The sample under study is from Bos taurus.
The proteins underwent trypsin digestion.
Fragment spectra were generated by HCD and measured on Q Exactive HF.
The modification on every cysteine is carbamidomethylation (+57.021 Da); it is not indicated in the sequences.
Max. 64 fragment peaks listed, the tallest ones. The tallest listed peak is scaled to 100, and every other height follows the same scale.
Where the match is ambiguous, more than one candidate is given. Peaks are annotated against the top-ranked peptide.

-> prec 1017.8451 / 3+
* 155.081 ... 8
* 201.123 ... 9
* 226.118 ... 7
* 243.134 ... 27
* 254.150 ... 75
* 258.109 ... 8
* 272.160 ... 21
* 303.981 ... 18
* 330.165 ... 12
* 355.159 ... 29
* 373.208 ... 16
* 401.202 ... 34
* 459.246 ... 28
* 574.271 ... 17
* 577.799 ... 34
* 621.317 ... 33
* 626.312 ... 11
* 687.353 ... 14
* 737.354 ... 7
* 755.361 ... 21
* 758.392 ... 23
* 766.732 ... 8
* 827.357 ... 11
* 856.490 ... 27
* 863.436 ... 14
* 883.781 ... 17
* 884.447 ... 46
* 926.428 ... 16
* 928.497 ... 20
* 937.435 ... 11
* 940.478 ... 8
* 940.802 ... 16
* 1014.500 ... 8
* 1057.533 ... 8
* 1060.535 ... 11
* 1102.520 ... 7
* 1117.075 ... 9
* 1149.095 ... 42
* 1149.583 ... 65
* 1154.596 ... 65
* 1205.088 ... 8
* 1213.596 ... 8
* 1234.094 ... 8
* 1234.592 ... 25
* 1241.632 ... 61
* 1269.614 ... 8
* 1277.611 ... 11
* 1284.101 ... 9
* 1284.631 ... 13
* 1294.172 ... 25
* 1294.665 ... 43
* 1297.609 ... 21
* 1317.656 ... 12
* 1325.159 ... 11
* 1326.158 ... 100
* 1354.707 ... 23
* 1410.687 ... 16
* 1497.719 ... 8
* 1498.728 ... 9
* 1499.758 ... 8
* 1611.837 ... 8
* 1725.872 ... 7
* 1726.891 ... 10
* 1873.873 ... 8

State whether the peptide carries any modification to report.
Yes. To be listed: oxidation on M11.

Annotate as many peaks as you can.
459.246 (y3 +HFR), 574.271 (y4 +D), 687.353 (y5 +I), 758.392 (y6 +A), 928.497 (y8 +GL), 1057.533 (y9 +E), 1154.596 (y10 +P), 577.799 (y10++), 1241.632 (y11 +S), 621.317 (y11++), 1354.707 (y12 +I), 1611.837 (y15 +SGL), 1725.872 (y16 +N), 863.436 (y16++), 1149.095 (y21++), 1213.596 (y22++ +E), 1277.611 (y24++ +GA), 1326.158 (y25++ +P), 272.160 (b3 +ASL), 401.202 (b4 +E), 626.312 (b7 +PGA), 755.361 (b8 +E), 1117.075 (y21-CH4SO++), 1205.088 (y22-NH3++), 1317.656 (y25-NH3++), 254.150 (b3-H2O), 737.354 (b8-H2O), 373.208 (a4), 155.081 (int. PG), 201.123 (int. SL), 226.118 (int. PGA), 243.134 (int. LE), 258.109 (int. GAE), 330.165 (int. SLE), 355.159 (int. EPGA)

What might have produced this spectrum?
1. ASLEPGAEPEM[Oxidation]VVNSGLISPEGLAIDHFR [firm]

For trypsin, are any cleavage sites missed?
None were missed.

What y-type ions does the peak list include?
y3, y4, y5, y6, y8, y9, y10, y11, y12, y15, y16, y21, y22, y24 and y25.

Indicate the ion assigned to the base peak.
m/z 1326.158 corresponds to y25++, i.e. the last 25 residues (PGAEPEMVVNSGLISPEGLAIDHFR), charge 2+.

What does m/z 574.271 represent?
Assignment for m/z 574.271: y4, i.e. the last 4 residues (DHFR), charge 1+.